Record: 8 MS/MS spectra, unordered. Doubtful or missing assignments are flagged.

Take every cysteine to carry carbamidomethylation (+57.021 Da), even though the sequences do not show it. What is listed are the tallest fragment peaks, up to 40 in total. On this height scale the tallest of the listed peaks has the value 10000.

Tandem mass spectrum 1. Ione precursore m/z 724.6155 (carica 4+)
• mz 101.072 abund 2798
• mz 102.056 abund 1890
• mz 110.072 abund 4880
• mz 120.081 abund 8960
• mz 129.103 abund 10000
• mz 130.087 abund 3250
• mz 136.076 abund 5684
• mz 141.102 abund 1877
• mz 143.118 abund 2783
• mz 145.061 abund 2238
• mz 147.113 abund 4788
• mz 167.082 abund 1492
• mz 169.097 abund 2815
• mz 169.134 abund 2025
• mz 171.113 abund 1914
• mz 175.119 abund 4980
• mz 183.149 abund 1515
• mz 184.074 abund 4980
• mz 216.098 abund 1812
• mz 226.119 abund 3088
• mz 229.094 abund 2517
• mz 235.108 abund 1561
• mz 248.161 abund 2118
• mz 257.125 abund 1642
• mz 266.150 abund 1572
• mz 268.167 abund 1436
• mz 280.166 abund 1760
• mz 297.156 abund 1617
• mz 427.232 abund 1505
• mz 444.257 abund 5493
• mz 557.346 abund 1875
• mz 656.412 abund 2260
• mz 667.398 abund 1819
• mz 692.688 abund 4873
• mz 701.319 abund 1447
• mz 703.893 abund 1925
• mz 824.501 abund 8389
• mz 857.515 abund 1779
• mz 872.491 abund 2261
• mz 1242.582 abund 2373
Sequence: SGGDDIRPPAFEPLS[Phospho]PVQQPAVLPTAR (fairly high)
Precursor mass error: +0.0 ppm
Protein match: Bromo domain-containing protein (NCU09482, Q7SC01)
Stretches of unproven order: S1-G2, G3-R7, P8-E12, P13-Q19, P20-A21, P24-A26
Peak identities:
• mz 101.072 abund 2798 (imm(Q))
• mz 102.056 abund 1890 (imm(E))
• mz 110.072 abund 4880 (?)
• mz 120.081 abund 8960 (imm(F))
• mz 129.103 abund 10000 (?)
• mz 130.087 abund 3250 (?)
• mz 136.076 abund 5684 (?)
• mz 141.102 abund 1877 (?)
• mz 143.118 abund 2783 (?)
• mz 145.061 abund 2238 (b2)
• mz 147.113 abund 4788 (?)
• mz 167.082 abund 1492 (?)
• mz 169.097 abund 2815 (?)
• mz 169.134 abund 2025 (?)
• mz 171.113 abund 1914 (?)
• mz 175.119 abund 4980 (y1)
• mz 183.149 abund 1515 (?)
• mz 184.074 abund 4980 (b3-H2O)
• mz 216.098 abund 1812 (?)
• mz 226.119 abund 3088 (?)
• mz 229.094 abund 2517 (?)
• mz 235.108 abund 1561 (?)
• mz 248.161 abund 2118 (?)
• mz 257.125 abund 1642 (?)
• mz 266.150 abund 1572 (int PPA)
• mz 268.167 abund 1436 (int PAV)
• mz 280.166 abund 1760 (?)
• mz 297.156 abund 1617 (int QPA)
• mz 427.232 abund 1505 (y4-NH3)
• mz 444.257 abund 5493 (y4)
• mz 557.346 abund 1875 (y5)
• mz 656.412 abund 2260 (y6)
• mz 667.398 abund 1819 (?)
• mz 692.688 abund 4873 (?)
• mz 701.319 abund 1447 (b7)
• mz 703.893 abund 1925 (?)
• mz 824.501 abund 8389 (y8)
• mz 857.515 abund 1779 (?)
• mz 872.491 abund 2261 (?)
• mz 1242.582 abund 2373 (b12)

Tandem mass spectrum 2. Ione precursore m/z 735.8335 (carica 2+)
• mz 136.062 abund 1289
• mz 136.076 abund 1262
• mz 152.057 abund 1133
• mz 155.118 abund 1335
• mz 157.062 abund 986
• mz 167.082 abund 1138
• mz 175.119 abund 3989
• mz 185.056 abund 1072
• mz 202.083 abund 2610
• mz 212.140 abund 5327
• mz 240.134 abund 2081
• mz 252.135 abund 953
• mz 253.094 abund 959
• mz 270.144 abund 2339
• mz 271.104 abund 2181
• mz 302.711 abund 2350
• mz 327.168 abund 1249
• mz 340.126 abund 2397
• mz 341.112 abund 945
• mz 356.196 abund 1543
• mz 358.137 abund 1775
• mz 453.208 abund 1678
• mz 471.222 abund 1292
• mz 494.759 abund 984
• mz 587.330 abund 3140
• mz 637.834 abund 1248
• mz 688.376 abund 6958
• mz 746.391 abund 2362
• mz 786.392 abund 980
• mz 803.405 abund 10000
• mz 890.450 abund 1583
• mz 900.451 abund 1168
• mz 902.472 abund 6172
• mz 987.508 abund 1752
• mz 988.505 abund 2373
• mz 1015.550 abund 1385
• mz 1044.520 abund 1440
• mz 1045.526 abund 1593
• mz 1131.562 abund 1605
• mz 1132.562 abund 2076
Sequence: SNS[Phospho]SLVDTGGAINR (medium) or SNSS[Phospho]LVDTGGAINR (very low)
These differ only in where the modification sits.
Protein match: Chitin synthase activator (NCU09322, V5IRJ9)
Peak identities (top candidate):
• mz 136.062 abund 1289 (?)
• mz 136.076 abund 1262 (?)
• mz 152.057 abund 1133 (?)
• mz 155.118 abund 1335 (?)
• mz 157.062 abund 986 (?)
• mz 167.082 abund 1138 (?)
• mz 175.119 abund 3989 (y1)
• mz 185.056 abund 1072 (b2-NH3)
• mz 202.083 abund 2610 (b2)
• mz 212.140 abund 5327 (?)
• mz 240.134 abund 2081 (?)
• mz 252.135 abund 953 (?)
• mz 253.094 abund 959 (?)
• mz 270.144 abund 2339 (?)
• mz 271.104 abund 2181 (b3-H3PO4)
• mz 302.711 abund 2350 (?)
• mz 327.168 abund 1249 (?)
• mz 340.126 abund 2397 (?)
• mz 341.112 abund 945 (?)
• mz 356.196 abund 1543 (int GAIN)
• mz 358.137 abund 1775 (b4-H3PO4)
• mz 453.208 abund 1678 (?)
• mz 471.222 abund 1292 (b5-H3PO4)
• mz 494.759 abund 984 (?)
• mz 587.330 abund 3140 (y6)
• mz 637.834 abund 1248 (?)
• mz 688.376 abund 6958 (y7)
• mz 746.391 abund 2362 (?)
• mz 786.392 abund 980 (?)
• mz 803.405 abund 10000 (y8)
• mz 890.450 abund 1583 (?)
• mz 900.451 abund 1168 (?)
• mz 902.472 abund 6172 (y9)
• mz 987.508 abund 1752 (?)
• mz 988.505 abund 2373 (?)
• mz 1015.550 abund 1385 (y10)
• mz 1044.520 abund 1440 (?)
• mz 1045.526 abund 1593 (?)
• mz 1131.562 abund 1605 (?)
• mz 1132.562 abund 2076 (?)

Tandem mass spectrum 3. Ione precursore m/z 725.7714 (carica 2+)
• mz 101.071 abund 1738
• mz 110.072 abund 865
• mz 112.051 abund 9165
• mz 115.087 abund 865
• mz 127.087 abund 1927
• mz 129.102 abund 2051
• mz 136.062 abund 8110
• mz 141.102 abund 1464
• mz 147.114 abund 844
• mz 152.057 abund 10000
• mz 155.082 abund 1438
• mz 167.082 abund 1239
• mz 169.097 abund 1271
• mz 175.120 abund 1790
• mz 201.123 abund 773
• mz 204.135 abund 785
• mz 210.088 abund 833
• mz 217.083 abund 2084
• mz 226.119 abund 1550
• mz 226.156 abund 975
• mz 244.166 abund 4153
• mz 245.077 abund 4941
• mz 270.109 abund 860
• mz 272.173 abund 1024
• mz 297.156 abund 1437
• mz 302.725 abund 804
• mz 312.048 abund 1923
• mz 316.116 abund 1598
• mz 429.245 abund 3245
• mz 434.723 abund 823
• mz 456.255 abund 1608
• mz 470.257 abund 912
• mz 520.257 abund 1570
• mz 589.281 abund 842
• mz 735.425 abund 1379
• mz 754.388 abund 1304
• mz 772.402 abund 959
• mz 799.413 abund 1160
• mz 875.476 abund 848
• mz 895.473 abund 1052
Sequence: DEAAS[Phospho]PLS[Phospho]PTM[Oxidation]R (high)
Precursor mass error: +2.4 ppm
Protein match: M protein, serotype 2.1 (NCU08962, Q7S7F2)
Stretches of unproven order: D1-E2, A4-S8, P9-M11
Peak identities:
• mz 101.071 abund 1738 (?)
• mz 110.072 abund 865 (?)
• mz 112.051 abund 9165 (?)
• mz 115.087 abund 865 (?)
• mz 127.087 abund 1927 (?)
• mz 129.102 abund 2051 (?)
• mz 136.062 abund 8110 (?)
• mz 141.102 abund 1464 (?)
• mz 147.114 abund 844 (?)
• mz 152.057 abund 10000 (?)
• mz 155.082 abund 1438 (?)
• mz 167.082 abund 1239 (?)
• mz 169.097 abund 1271 (?)
• mz 175.120 abund 1790 (y1)
• mz 201.123 abund 773 (?)
• mz 204.135 abund 785 (?)
• mz 210.088 abund 833 (?)
• mz 217.083 abund 2084 (a2)
• mz 226.119 abund 1550 (?)
• mz 226.156 abund 975 (?)
• mz 244.166 abund 4153 (?)
• mz 245.077 abund 4941 (b2)
• mz 270.109 abund 860 (?)
• mz 272.173 abund 1024 (?)
• mz 297.156 abund 1437 (?)
• mz 302.725 abund 804 (?)
• mz 312.048 abund 1923 (?)
• mz 316.116 abund 1598 (b3)
• mz 429.245 abund 3245 (?)
• mz 434.723 abund 823 (?)
• mz 456.255 abund 1608 (y4-CH4SO)
• mz 470.257 abund 912 (?)
• mz 520.257 abund 1570 (y4)
• mz 589.281 abund 842 (y5-H3PO4)
• mz 735.425 abund 1379 (?)
• mz 754.388 abund 1304 (?)
• mz 772.402 abund 959 (?)
• mz 799.413 abund 1160 (y7-H3PO4)
• mz 875.476 abund 848 (?)
• mz 895.473 abund 1052 (?)

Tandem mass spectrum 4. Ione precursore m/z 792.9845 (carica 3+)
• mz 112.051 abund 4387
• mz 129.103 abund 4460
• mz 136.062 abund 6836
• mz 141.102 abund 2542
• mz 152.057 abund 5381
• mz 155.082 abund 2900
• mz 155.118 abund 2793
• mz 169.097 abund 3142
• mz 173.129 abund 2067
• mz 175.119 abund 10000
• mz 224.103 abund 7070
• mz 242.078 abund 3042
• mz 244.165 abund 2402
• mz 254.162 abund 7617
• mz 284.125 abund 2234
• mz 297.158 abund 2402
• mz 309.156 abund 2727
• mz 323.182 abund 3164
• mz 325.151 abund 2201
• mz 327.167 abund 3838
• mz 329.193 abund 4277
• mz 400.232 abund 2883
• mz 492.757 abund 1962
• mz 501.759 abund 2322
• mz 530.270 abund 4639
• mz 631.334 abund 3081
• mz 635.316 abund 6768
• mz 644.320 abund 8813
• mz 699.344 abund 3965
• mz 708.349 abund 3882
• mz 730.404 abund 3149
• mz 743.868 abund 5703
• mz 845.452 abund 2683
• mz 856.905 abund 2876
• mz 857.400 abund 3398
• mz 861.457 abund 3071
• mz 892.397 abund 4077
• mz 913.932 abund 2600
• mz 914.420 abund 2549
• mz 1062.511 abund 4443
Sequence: DGS[Phospho]LNS[Phospho]NNGAPGMPMRPGSTTR (medium) or DGS[Phospho]LNSNNGAPGMPMRPGS[Phospho]TTR (very low)
These differ only in where the modification sits.
Protein match: Mei5 protein (NCU10836, V5IPS3)
Peak identities (top candidate):
• mz 112.051 abund 4387 (?)
• mz 129.103 abund 4460 (?)
• mz 136.062 abund 6836 (?)
• mz 141.102 abund 2542 (?)
• mz 152.057 abund 5381 (?)
• mz 155.082 abund 2900 (?)
• mz 155.118 abund 2793 (?)
• mz 169.097 abund 3142 (?)
• mz 173.129 abund 2067 (?)
• mz 175.119 abund 10000 (y1)
• mz 224.103 abund 7070 (?)
• mz 242.078 abund 3042 (b3-H3PO4)
• mz 244.165 abund 2402 (?)
• mz 254.162 abund 7617 (?)
• mz 284.125 abund 2234 (?)
• mz 297.158 abund 2402 (?)
• mz 309.156 abund 2727 (?)
• mz 323.182 abund 3164 (?)
• mz 325.151 abund 2201 (?)
• mz 327.167 abund 3838 (?)
• mz 329.193 abund 4277 (?)
• mz 400.232 abund 2883 (?)
• mz 492.757 abund 1962 (y9-H2O^2+)
• mz 501.759 abund 2322 (y9^2+)
• mz 530.270 abund 4639 (?)
• mz 631.334 abund 3081 (?)
• mz 635.316 abund 6768 (y12-H2O^2+)
• mz 644.320 abund 8813 (y12^2+)
• mz 699.344 abund 3965 (y14-H2O^2+)
• mz 708.349 abund 3882 (y14^2+)
• mz 730.404 abund 3149 (?)
• mz 743.868 abund 5703 (?)
• mz 845.452 abund 2683 (?)
• mz 856.905 abund 2876 (y17-H3PO4^2+)
• mz 857.400 abund 3398 (y17-H3PO4^2+ isotope)
• mz 861.457 abund 3071 (?)
• mz 892.397 abund 4077 (?)
• mz 913.932 abund 2600 (y18-H3PO4^2+)
• mz 914.420 abund 2549 (?)
• mz 1062.511 abund 4443 (?)

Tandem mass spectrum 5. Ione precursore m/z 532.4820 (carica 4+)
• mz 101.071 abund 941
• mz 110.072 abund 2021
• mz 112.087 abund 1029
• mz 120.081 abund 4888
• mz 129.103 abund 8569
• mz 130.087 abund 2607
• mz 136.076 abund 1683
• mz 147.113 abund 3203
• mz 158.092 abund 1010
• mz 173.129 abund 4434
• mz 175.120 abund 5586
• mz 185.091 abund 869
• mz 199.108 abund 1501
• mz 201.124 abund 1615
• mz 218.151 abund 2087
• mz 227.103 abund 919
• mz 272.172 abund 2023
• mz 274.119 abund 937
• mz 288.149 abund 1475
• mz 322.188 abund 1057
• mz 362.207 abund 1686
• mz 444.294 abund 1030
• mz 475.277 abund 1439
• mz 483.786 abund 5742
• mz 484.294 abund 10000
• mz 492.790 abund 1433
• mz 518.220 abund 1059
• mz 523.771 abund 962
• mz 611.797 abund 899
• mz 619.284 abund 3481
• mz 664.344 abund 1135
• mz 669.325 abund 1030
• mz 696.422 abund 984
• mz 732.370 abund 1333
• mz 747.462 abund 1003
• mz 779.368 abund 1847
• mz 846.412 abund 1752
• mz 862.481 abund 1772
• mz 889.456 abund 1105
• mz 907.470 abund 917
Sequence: RMTM[Oxidation]S[Phospho]SPEGFKDENVFR (low) or RM[Oxidation]TMSS[Phospho]PEGFKDENVFR (very low) or RM[Oxidation]T[Phospho]MSSPEGFKDENVFR (very low) or RM[Oxidation]TMS[Phospho]SPEGFKDENVFR (very low)
These differ only in where the modification sits.
Protein match: glucokinase (NCU00575, Q7SF75)
Peak identities (top candidate):
• mz 101.071 abund 941 (?)
• mz 110.072 abund 2021 (?)
• mz 112.087 abund 1029 (imm(R-NH3))
• mz 120.081 abund 4888 (imm(F))
• mz 129.103 abund 8569 (?)
• mz 130.087 abund 2607 (?)
• mz 136.076 abund 1683 (?)
• mz 147.113 abund 3203 (?)
• mz 158.092 abund 1010 (y1-NH3)
• mz 173.129 abund 4434 (?)
• mz 175.120 abund 5586 (y1)
• mz 185.091 abund 869 (?)
• mz 199.108 abund 1501 (?)
• mz 201.124 abund 1615 (?)
• mz 218.151 abund 2087 (?)
• mz 227.103 abund 919 (?)
• mz 272.172 abund 2023 (?)
• mz 274.119 abund 937 (?)
• mz 288.149 abund 1475 (b2)
• mz 322.188 abund 1057 (y2)
• mz 362.207 abund 1686 (?)
• mz 444.294 abund 1030 (?)
• mz 475.277 abund 1439 (?)
• mz 483.786 abund 5742 (?)
• mz 484.294 abund 10000 (?)
• mz 492.790 abund 1433 (?)
• mz 518.220 abund 1059 (b4-H2O)
• mz 523.771 abund 962 (?)
• mz 611.797 abund 899 (y10-H2O^2+)
• mz 619.284 abund 3481 (?)
• mz 664.344 abund 1135 (y5)
• mz 669.325 abund 1030 (y11^2+)
• mz 696.422 abund 984 (?)
• mz 732.370 abund 1333 (?)
• mz 747.462 abund 1003 (?)
• mz 779.368 abund 1847 (y6)
• mz 846.412 abund 1752 (?)
• mz 862.481 abund 1772 (?)
• mz 889.456 abund 1105 (y7-H2O)
• mz 907.470 abund 917 (y7)

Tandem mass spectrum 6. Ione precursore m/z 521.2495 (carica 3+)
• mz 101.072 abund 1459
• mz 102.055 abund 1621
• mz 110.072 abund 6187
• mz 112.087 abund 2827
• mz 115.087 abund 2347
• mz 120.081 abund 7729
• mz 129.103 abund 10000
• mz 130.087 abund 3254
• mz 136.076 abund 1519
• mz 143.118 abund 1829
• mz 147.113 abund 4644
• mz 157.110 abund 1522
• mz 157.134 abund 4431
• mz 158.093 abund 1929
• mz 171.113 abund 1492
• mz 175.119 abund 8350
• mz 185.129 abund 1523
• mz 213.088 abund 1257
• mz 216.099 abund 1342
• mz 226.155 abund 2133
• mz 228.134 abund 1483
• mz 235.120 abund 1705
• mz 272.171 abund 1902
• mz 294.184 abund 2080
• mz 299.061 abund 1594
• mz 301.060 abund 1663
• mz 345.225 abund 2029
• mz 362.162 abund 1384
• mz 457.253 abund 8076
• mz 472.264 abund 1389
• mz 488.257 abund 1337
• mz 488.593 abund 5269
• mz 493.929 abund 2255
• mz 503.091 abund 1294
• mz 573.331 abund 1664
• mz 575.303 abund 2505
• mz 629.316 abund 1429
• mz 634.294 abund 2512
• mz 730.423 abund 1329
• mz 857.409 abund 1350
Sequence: VARPS[Phospho]GERPGWNR (medium) or KEGGMKY[Phospho]IEDAIK (very low)
More than one peptide fits the precursor and some of the fragments.
Peak identities (top candidate):
• mz 101.072 abund 1459 (?)
• mz 102.055 abund 1621 (imm(E))
• mz 110.072 abund 6187 (?)
• mz 112.087 abund 2827 (imm(R-NH3))
• mz 115.087 abund 2347 (?)
• mz 120.081 abund 7729 (?)
• mz 129.103 abund 10000 (?)
• mz 130.087 abund 3254 (?)
• mz 136.076 abund 1519 (?)
• mz 143.118 abund 1829 (a2)
• mz 147.113 abund 4644 (?)
• mz 157.110 abund 1522 (y1-H2O)
• mz 157.134 abund 4431 (?)
• mz 158.093 abund 1929 (y1-NH3)
• mz 171.113 abund 1492 (b2)
• mz 175.119 abund 8350 (y1)
• mz 185.129 abund 1523 (?)
• mz 213.088 abund 1257 (?)
• mz 216.099 abund 1342 (?)
• mz 226.155 abund 2133 (?)
• mz 228.134 abund 1483 (?)
• mz 235.120 abund 1705 (?)
• mz 272.171 abund 1902 (?)
• mz 294.184 abund 2080 (?)
• mz 299.061 abund 1594 (?)
• mz 301.060 abund 1663 (?)
• mz 345.225 abund 2029 (?)
• mz 362.162 abund 1384 (?)
• mz 457.253 abund 8076 (?)
• mz 472.264 abund 1389 (?)
• mz 488.257 abund 1337 (?)
• mz 488.593 abund 5269 (parent-H3PO4^3+)
• mz 493.929 abund 2255 (?)
• mz 503.091 abund 1294 (?)
• mz 573.331 abund 1664 (?)
• mz 575.303 abund 2505 (?)
• mz 629.316 abund 1429 (y5)
• mz 634.294 abund 2512 (?)
• mz 730.423 abund 1329 (?)
• mz 857.409 abund 1350 (?)

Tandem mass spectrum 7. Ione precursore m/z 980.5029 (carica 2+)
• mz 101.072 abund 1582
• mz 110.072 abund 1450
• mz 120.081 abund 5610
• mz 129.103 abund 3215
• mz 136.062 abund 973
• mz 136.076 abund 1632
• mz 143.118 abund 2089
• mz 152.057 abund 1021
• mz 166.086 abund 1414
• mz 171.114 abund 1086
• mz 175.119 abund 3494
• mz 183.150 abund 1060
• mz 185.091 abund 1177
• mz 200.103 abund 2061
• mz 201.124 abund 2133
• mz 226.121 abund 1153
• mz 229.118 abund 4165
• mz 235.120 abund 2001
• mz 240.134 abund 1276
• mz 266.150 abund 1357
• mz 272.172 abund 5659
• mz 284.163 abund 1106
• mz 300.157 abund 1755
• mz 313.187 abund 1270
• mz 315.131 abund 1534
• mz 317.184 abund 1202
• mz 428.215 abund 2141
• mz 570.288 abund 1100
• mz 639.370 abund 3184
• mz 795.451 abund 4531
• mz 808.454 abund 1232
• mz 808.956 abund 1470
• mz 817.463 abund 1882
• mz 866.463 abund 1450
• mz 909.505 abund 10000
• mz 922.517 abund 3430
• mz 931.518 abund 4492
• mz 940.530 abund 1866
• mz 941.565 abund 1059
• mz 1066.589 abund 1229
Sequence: LDAQLAALSLGTS[Phospho]PNRPR (medium) or LDAQLAALSLGT[Phospho]SPNRPR (very low) or LDAQLAALS[Phospho]LGTSPNRPR (very low)
These differ only in where the modification sits.
Protein match: Uncharacterized protein (NCU03681, Q1K809)
Peak identities (top candidate):
• mz 101.072 abund 1582 (imm(Q))
• mz 110.072 abund 1450 (?)
• mz 120.081 abund 5610 (?)
• mz 129.103 abund 3215 (?)
• mz 136.062 abund 973 (?)
• mz 136.076 abund 1632 (?)
• mz 143.118 abund 2089 (?)
• mz 152.057 abund 1021 (?)
• mz 166.086 abund 1414 (?)
• mz 171.114 abund 1086 (?)
• mz 175.119 abund 3494 (y1)
• mz 183.150 abund 1060 (?)
• mz 185.091 abund 1177 (?)
• mz 200.103 abund 2061 (?)
• mz 201.124 abund 2133 (a2)
• mz 226.121 abund 1153 (?)
• mz 229.118 abund 4165 (b2)
• mz 235.120 abund 2001 (?)
• mz 240.134 abund 1276 (?)
• mz 266.150 abund 1357 (?)
• mz 272.172 abund 5659 (y2)
• mz 284.163 abund 1106 (?)
• mz 300.157 abund 1755 (b3)
• mz 313.187 abund 1270 (int AQL)
• mz 315.131 abund 1534 (int DAQ)
• mz 317.184 abund 1202 (?)
• mz 428.215 abund 2141 (b4)
• mz 570.288 abund 1100 (?)
• mz 639.370 abund 3184 (y5)
• mz 795.451 abund 4531 (?)
• mz 808.454 abund 1232 (?)
• mz 808.956 abund 1470 (?)
• mz 817.463 abund 1882 (y16-H3PO4^2+)
• mz 866.463 abund 1450 (?)
• mz 909.505 abund 10000 (?)
• mz 922.517 abund 3430 (?)
• mz 931.518 abund 4492 (parent-H3PO4^2+)
• mz 940.530 abund 1866 (?)
• mz 941.565 abund 1059 (?)
• mz 1066.589 abund 1229 (y10-H3PO4)

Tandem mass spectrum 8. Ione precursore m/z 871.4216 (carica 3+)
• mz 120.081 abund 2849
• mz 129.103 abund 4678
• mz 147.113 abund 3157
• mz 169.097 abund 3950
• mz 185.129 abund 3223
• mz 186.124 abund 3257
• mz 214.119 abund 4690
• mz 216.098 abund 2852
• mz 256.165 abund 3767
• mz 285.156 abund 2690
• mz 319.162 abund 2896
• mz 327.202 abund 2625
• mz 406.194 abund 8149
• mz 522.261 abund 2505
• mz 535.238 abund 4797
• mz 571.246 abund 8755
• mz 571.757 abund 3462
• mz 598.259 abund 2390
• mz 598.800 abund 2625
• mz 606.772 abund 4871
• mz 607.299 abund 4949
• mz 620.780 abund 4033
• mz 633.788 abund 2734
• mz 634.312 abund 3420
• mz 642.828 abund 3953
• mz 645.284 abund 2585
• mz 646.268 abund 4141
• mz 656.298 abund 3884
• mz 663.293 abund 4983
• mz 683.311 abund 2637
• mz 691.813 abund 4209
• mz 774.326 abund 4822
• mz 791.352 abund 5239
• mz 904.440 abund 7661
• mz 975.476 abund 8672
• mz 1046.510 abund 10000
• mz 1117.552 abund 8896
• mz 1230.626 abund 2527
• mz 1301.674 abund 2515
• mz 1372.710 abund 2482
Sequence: RKS[Phospho]MTNTGANVAALAAALQQESGDK (low) or RKSMTNT[Phospho]GANVAALAAALQQESGDK (very low) or RKSMT[Phospho]NTGANVAALAAALQQESGDK (very low)
These differ only in where the modification sits.
Protein match: C2H2-type domain-containing protein (NCU00073, Q7RX77)
Peak identities (top candidate):
• mz 120.081 abund 2849 (?)
• mz 129.103 abund 4678 (y1-H2O)
• mz 147.113 abund 3157 (y1)
• mz 169.097 abund 3950 (?)
• mz 185.129 abund 3223 (int AL)
• mz 186.124 abund 3257 (int NV-CO)
• mz 214.119 abund 4690 (int NV)
• mz 216.098 abund 2852 (int TN)
• mz 256.165 abund 3767 (int AAL)
• mz 285.156 abund 2690 (int ANV)
• mz 319.162 abund 2896 (y3)
• mz 327.202 abund 2625 (int AALA)
• mz 406.194 abund 8149 (y4)
• mz 522.261 abund 2505 (b10-H3PO4^2+)
• mz 535.238 abund 4797 (y5)
• mz 571.246 abund 8755 (b10^2+)
• mz 571.757 abund 3462 (?)
• mz 598.259 abund 2390 (?)
• mz 598.800 abund 2625 (?)
• mz 606.772 abund 4871 (?)
• mz 607.299 abund 4949 (?)
• mz 620.780 abund 4033 (b11^2+)
• mz 633.788 abund 2734 (?)
• mz 634.312 abund 3420 (?)
• mz 642.828 abund 3953 (b13-H3PO4^2+)
• mz 645.284 abund 2585 (y6-H2O)
• mz 646.268 abund 4141 (y6-NH3)
• mz 656.298 abund 3884 (b12^2+)
• mz 663.293 abund 4983 (y6)
• mz 683.311 abund 2637 (?)
• mz 691.813 abund 4209 (b13^2+)
• mz 774.326 abund 4822 (y7-NH3)
• mz 791.352 abund 5239 (y7)
• mz 904.440 abund 7661 (y8)
• mz 975.476 abund 8672 (y9)
• mz 1046.510 abund 10000 (y10)
• mz 1117.552 abund 8896 (y11)
• mz 1230.626 abund 2527 (y12)
• mz 1301.674 abund 2515 (y13)
• mz 1372.710 abund 2482 (y14)

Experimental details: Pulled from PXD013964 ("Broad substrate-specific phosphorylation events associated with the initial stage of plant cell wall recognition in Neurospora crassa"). The analysed material came from Neurospora crassa. The digestion used trypsin. Data were collected on Q Exactive.